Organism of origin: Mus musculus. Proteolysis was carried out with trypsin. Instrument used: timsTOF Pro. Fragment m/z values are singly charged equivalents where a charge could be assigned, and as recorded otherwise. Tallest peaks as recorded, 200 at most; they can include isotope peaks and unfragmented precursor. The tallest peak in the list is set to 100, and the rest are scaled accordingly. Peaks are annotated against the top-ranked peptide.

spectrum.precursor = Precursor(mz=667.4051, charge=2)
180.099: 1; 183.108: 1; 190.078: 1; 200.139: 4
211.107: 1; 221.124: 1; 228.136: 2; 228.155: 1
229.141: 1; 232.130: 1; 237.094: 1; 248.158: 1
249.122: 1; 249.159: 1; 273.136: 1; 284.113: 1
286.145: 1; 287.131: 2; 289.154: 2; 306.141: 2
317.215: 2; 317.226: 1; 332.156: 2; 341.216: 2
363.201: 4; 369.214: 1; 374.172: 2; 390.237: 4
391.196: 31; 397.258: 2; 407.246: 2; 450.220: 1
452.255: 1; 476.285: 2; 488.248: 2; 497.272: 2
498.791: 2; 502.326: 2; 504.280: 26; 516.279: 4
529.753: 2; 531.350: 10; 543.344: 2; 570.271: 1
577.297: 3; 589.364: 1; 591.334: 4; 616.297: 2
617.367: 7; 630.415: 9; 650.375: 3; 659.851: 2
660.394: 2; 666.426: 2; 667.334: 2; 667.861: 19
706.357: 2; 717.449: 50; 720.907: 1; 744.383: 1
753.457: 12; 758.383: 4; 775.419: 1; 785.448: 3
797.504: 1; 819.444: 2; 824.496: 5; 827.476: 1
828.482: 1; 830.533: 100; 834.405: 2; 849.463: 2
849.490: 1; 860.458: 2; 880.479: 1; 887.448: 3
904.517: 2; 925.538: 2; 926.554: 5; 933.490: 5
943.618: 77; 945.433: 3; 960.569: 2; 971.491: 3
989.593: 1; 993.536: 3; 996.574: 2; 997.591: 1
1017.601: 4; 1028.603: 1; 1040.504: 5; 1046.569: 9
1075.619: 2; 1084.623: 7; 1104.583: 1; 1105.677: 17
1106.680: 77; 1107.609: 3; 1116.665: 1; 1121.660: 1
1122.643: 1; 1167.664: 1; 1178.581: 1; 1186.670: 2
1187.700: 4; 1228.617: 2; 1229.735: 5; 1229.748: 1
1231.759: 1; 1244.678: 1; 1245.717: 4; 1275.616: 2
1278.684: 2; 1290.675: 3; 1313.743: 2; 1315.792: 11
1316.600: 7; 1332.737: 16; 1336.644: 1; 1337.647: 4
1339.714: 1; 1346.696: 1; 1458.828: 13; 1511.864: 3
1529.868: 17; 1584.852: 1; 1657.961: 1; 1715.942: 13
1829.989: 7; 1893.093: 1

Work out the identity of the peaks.
200.139 a2+
211.107 b2-NH3+
228.136 b2+
317.215 y3+
363.201 a3+
374.172 b3-NH3+
390.237 internal LYI
391.196 b3+
476.285 a4+
504.280 b4+
531.350 y4+
617.367 b5+
630.415 y5+
717.449 y6+
785.448 b7-H2O+
830.533 y7+
943.618 y8+
1017.601 b8+
1106.680 y9+
1187.700 b10+

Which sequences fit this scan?
NLYIISVK(hib)GIK, probability 90%